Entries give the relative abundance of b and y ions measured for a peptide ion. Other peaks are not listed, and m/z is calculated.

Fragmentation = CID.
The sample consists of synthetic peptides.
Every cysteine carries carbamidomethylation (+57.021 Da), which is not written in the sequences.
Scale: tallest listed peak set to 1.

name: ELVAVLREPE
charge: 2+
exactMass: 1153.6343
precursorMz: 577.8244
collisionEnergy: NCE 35
data:
  243.134: 0.10  # b2
  245.113: 0.29  # y2
  322.174: 0.01  # y5²⁺
  342.202: 0.10  # b3
  371.708: 0.01  # y6²⁺
  374.156: 0.08  # y3
  391.250: 0.01  # b7²⁺
  407.227: 0.02  # y7²⁺
  413.239: 0.14  # b4
  455.771: 0.01  # b8²⁺
  456.761: 0.10  # y8²⁺
  504.298: 0.03  # b9²⁺
  512.308: 0.34  # b5
  513.303: 0.07  # y9²⁺
  530.257: 0.41  # y4
  625.392: 0.21  # b6
  643.341: 1.00  # y5
  742.409: 0.28  # y6
  781.493: 0.19  # b7
  813.446: 0.40  # y7
  910.536: 0.43  # b8
  912.515: 0.15  # y8
  1007.588: 0.01  # b9
  1025.599: 0.01  # y9

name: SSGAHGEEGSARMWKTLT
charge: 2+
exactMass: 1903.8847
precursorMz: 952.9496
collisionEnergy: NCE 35
data:
  303.130: 0.01  # b4
  334.197: 0.01  # y3
  406.662: 0.01  # b9²⁺
  440.189: 0.06  # b5
  450.178: 0.01  # b10²⁺
  462.292: 0.04  # y4
  497.210: 0.03  # b6
  547.295: 0.01  # y9²⁺
  626.253: 0.08  # b7
  629.267: 0.03  # b13²⁺
  640.327: 0.01  # y11²⁺
  648.372: 0.02  # y5
  722.307: 0.13  # b14²⁺
  733.359: 0.04  # y13²⁺
  755.295: 0.10  # b8
  779.412: 0.04  # y6
  786.355: 0.58  # b15²⁺
  801.888: 0.13  # y14²⁺
  812.317: 0.01  # b9
  836.878: 0.17  # b16²⁺
  837.407: 0.17  # y15²⁺
  865.918: 0.06  # y16²⁺
  893.420: 1.00  # b17²⁺
  899.349: 0.04  # b10
  909.434: 0.11  # y17²⁺
  935.513: 0.47  # y7
  970.386: 0.02  # b11
  1006.550: 0.02  # y8
  1093.582: 0.02  # y9
  1126.487: 0.06  # b12
  1150.604: 0.13  # y10
  1257.528: 0.06  # b13
  1279.646: 0.08  # y11
  1408.689: 0.03  # y12
  1443.607: 0.07  # b14
  1465.710: 0.09  # y13
  1571.702: 0.01  # b15
  1602.769: 0.02  # y14
  1672.750: 0.01  # b16

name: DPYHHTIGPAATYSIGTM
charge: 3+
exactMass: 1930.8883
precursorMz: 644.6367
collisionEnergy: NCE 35
data:
  213.087: 0.01  # b2
  251.106: 0.04  # y2
  257.108: 0.01  # b4²⁺
  308.127: 0.04  # y3
  376.150: 0.03  # b3
  376.162: 0.03  # b6²⁺
  421.212: 0.04  # y4
  432.704: 0.10  # b7²⁺
  461.214: 0.10  # b8²⁺
  508.244: 0.04  # y5
  509.741: 0.02  # b9²⁺
  513.209: 0.08  # b4
  545.259: 0.13  # b10²⁺
  580.778: 0.21  # b11²⁺
  631.302: 0.17  # b12²⁺
  650.268: 0.02  # b5
  671.307: 0.03  # y6
  710.350: 0.01  # y14²⁺
  712.833: 0.12  # b13²⁺
  751.316: 0.02  # b6
  756.349: 0.32  # b14²⁺
  772.355: 0.05  # y7
  778.880: 0.04  # y15²⁺
  812.891: 0.60  # b15²⁺
  841.402: 0.45  # b16²⁺
  843.392: 0.12  # y8
  860.412: 0.02  # y16²⁺
  864.400: 0.11  # b7
  891.926: 1.00  # b17²⁺
  914.429: 0.01  # y9
  921.421: 0.07  # b8
  1011.482: 0.01  # y10
  1018.474: 0.01  # b9
  1068.503: 0.01  # y11
  1089.511: 0.01  # b10
  1160.548: 0.01  # b11
  1181.587: 0.01  # y12
  1511.691: 0.01  # b14
  1556.753: 0.01  # y15

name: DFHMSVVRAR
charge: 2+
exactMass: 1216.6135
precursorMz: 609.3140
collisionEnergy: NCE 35
data:
  175.119: 0.01  # y1
  246.156: 0.01  # y2
  263.103: 0.01  # b2
  344.217: 0.01  # y6²⁺
  359.155: 0.01  # b6²⁺
  400.162: 0.07  # b3
  402.257: 0.01  # y3
  409.737: 0.01  # y7²⁺
  478.266: 0.08  # y8²⁺
  486.740: 0.01  # b8²⁺
  501.326: 0.02  # y4
  522.258: 0.02  # b9²⁺
  531.202: 0.04  # b4
  551.801: 1.00  # y9²⁺
  600.394: 0.13  # y5
  618.234: 0.01  # b5
  687.426: 0.04  # y6
  717.302: 0.01  # b6
  816.371: 0.01  # b7
  818.466: 0.04  # y7
  955.525: 0.01  # y8
  972.472: 0.02  # b8
  1043.509: 0.03  # b9

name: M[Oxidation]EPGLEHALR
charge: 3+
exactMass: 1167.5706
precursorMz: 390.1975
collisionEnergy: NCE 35
data:
  175.119: 0.01  # y1
  180.124: 0.01  # y3²⁺
  248.653: 0.08  # y4²⁺
  277.085: 0.09  # b2
  288.203: 0.01  # y2
  313.174: 0.05  # y5²⁺
  359.240: 0.04  # y3
  374.138: 0.01  # b3
  398.227: 0.03  # y7²⁺
  405.676: 0.01  # b7²⁺
  431.159: 0.01  # b4
  441.195: 0.01  # b8²⁺
  446.754: 1.00  # y8²⁺
  496.299: 0.02  # y4
  511.275: 0.02  # y9²⁺
  544.244: 0.01  # b5
  625.342: 0.01  # y5
  673.286: 0.01  # b6
  738.426: 0.01  # y6
  795.447: 0.01  # y7

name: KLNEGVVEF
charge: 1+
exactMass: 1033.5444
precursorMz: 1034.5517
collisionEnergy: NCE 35
data:
  295.129: 0.01  # y2
  356.229: 0.03  # b3
  394.197: 0.03  # y3
  485.272: 0.11  # b4
  493.266: 0.01  # y4
  542.293: 0.03  # b5
  641.362: 0.66  # b6
  679.330: 0.03  # y6
  740.430: 0.84  # b7
  793.373: 0.04  # y7
  869.473: 1.00  # b8
  906.457: 0.05  # y8

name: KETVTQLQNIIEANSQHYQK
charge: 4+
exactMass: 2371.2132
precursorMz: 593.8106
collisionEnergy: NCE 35
data:
  180.100: 0.01  # b3²⁺
  235.122: 0.01  # y5³⁺
  258.145: 0.04  # b2
  264.133: 0.01  # y6³⁺
  275.171: 0.01  # y2
  280.158: 0.02  # b5²⁺
  288.150: 0.02  # y4²⁺
  302.147: 0.01  # y7³⁺
  344.187: 0.03  # b6²⁺
  352.180: 0.02  # y5²⁺
  359.193: 0.02  # b3
  395.696: 0.01  # y6²⁺
  400.729: 0.19  # b7²⁺
  406.535: 0.05  # y10³⁺
  438.235: 0.02  # y3
  444.230: 0.04  # y11³⁺
  452.717: 0.01  # y7²⁺
  458.261: 0.15  # b4
  464.759: 0.08  # b8²⁺
  482.244: 0.06  # y12³⁺
  488.236: 0.08  # y8²⁺
  521.780: 0.12  # b9²⁺
  524.930: 0.14  # y13³⁺
  552.757: 0.16  # y9²⁺
  559.309: 0.10  # b5
  562.625: 0.19  # y14³⁺
  575.294: 0.10  # y4
  578.322: 0.37  # b10²⁺
  609.299: 0.95  # y10²⁺
  634.864: 0.02  # b11²⁺
  638.994: 0.13  # y16³⁺
  645.669: 0.01  # b17³⁺
  665.841: 0.15  # y11²⁺
  687.367: 0.29  # b6
  699.385: 0.03  # b12²⁺
  703.352: 0.01  # y5
  705.699: 0.04  # y18³⁺
  722.863: 1.00  # y12²⁺
  742.710: 0.01  # b19³⁺
  748.713: 0.04  # y19³⁺
  786.892: 0.67  # y13²⁺
  790.384: 0.05  # y6
  800.451: 0.10  # b7
  835.441: 0.09  # b15²⁺
  843.434: 0.36  # y14²⁺
  899.471: 0.02  # b16²⁺
  904.427: 0.01  # y7
  907.463: 0.04  # y15²⁺
  928.510: 0.04  # b8
  957.987: 0.01  # y16²⁺
  968.000: 0.01  # b17²⁺
  975.464: 0.01  # y8
  1042.553: 0.03  # b9
  1058.045: 0.01  # y18²⁺
  1104.507: 0.01  # y9
  1155.637: 0.01  # b10
  1217.591: 0.01  # y10

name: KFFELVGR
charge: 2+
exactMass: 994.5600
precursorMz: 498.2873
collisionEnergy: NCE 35
data:
  175.119: 0.01  # y1
  232.140: 0.05  # y2
  276.171: 0.07  # b2
  287.171: 0.01  # y5²⁺
  331.209: 0.08  # y3
  333.186: 0.01  # b5²⁺
  360.706: 0.01  # y6²⁺
  411.231: 0.01  # b7²⁺
  423.239: 0.03  # b3
  434.240: 0.01  # y7²⁺
  444.293: 0.14  # y4
  552.282: 0.03  # b4
  573.336: 0.17  # y5
  665.366: 0.03  # b5
  720.404: 0.77  # y6
  764.434: 0.04  # b6
  821.456: 0.01  # b7
  867.472: 1.00  # y7

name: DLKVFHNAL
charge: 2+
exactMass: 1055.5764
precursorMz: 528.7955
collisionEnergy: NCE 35
data:
  203.139: 0.02  # y2
  229.118: 0.09  # b2
  301.158: 0.01  # y5²⁺
  302.179: 0.01  # b5²⁺
  317.182: 0.06  # y3
  357.213: 0.06  # b3
  370.708: 0.08  # b6²⁺
  414.740: 0.45  # y7²⁺
  427.730: 0.57  # b7²⁺
  454.241: 0.37  # y4
  456.282: 0.19  # b4
  463.248: 0.87  # b8²⁺
  471.282: 1.00  # y8²⁺
  601.309: 0.22  # y5
  603.350: 0.13  # b5
  700.378: 0.33  # y6
  740.409: 0.23  # b6
  828.473: 0.14  # y7
  854.452: 0.03  # b7
  925.489: 0.01  # b8
  941.557: 0.01  # y8

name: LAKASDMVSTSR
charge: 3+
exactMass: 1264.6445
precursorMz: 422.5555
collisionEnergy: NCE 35
data:
  157.115: 0.01  # b3²⁺
  175.119: 0.01  # y1
  182.103: 0.01  # y3²⁺
  185.128: 0.01  # b2
  225.619: 0.10  # y4²⁺
  236.150: 0.01  # b5²⁺
  262.151: 0.05  # y2
  275.153: 0.10  # y5²⁺
  293.663: 0.01  # b6²⁺
  313.223: 0.09  # b3
  340.673: 0.03  # y6²⁺
  359.184: 0.10  # b7²⁺
  363.199: 0.11  # y3
  398.187: 0.01  # y7²⁺
  408.718: 0.79  # b8²⁺
  450.231: 1.00  # y4
  452.234: 0.08  # b9²⁺
  471.293: 0.01  # b5
  477.221: 0.01  # y9²⁺
  502.758: 0.02  # b10²⁺
  541.269: 0.06  # y10²⁺
  546.274: 0.01  # b11²⁺
  549.299: 0.11  # y5
  576.788: 0.02  # y11²⁺
  586.320: 0.03  # b6
  680.340: 0.01  # y6
  717.360: 0.31  # b7
  816.428: 0.06  # b8
  903.460: 0.01  # b9

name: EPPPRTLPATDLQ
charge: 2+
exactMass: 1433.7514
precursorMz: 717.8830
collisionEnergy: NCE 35
data:
  227.103: 0.01  # b2
  260.160: 0.05  # y2
  324.155: 0.01  # b3
  375.187: 0.05  # y3
  396.224: 0.01  # b7²⁺
  421.208: 0.01  # b4
  476.235: 0.08  # y4
  480.269: 0.01  # b9²⁺
  507.783: 0.01  # y9²⁺
  530.793: 0.01  # b10²⁺
  547.272: 0.01  # y5
  556.309: 0.01  # y10²⁺
  577.309: 0.01  # b5
  588.306: 0.02  # b11²⁺
  604.835: 0.18  # y11²⁺
  644.325: 1.00  # y6
  653.362: 0.02  # y12²⁺
  678.357: 0.01  # b6
  757.409: 0.03  # y7
  791.441: 0.08  # b7
  858.457: 0.01  # y8
  888.494: 0.01  # b8
  959.531: 0.02  # b9
  1014.558: 0.01  # y9
  1060.579: 0.02  # b10
  1111.611: 0.01  # y10
  1175.605: 0.03  # b11
  1208.663: 0.02  # y11
  1288.690: 0.04  # b12

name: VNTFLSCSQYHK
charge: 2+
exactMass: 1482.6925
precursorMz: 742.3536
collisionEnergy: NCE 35
data:
  214.119: 0.02  # b2
  284.172: 0.04  # y2
  315.166: 0.07  # b3
  447.235: 0.08  # y3
  455.198: 0.02  # y7²⁺
  462.235: 0.03  # b4
  511.740: 0.03  # y8²⁺
  575.294: 0.08  # y4
  575.319: 0.08  # b5
  585.274: 0.10  # y9²⁺
  635.798: 0.46  # y10²⁺
  662.326: 0.17  # y5
  662.351: 0.17  # b6
  669.301: 0.04  # b11²⁺
  692.819: 0.22  # y11²⁺
  822.356: 0.26  # y6
  822.381: 0.26  # b7
  909.388: 1.00  # y7
  909.413: 1.00  # b8
  1022.472: 0.55  # y8
  1037.472: 0.03  # b9
  1169.541: 0.18  # y9
  1200.535: 0.04  # b10
  1270.589: 0.12  # y10
  1337.594: 0.16  # b11
  1384.631: 0.01  # y11